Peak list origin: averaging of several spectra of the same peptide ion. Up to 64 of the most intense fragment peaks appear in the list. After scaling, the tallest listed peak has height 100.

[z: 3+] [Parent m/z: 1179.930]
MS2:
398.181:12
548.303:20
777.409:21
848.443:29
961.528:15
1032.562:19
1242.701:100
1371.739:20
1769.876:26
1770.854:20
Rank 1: VTSKPTSLTFLYSDNDPNWEPIALATQSSLNK, probability 90%
Cleavages seen: 7 of 31
Residues whose order the peaks leave open: V1-W19, P21-I22, T26-Q27, S28-K32
Peaks accounted for: 1242.701 is y12+, 848.443 is y8+, 777.409 is y7+, 548.303 is y5+, 1371.739 is y13+, 1032.562 is y10+, 961.528 is y9+, 398.181 is internal PNW

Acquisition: Material from Escherichia coli was analysed. Fragmentation type: HCD.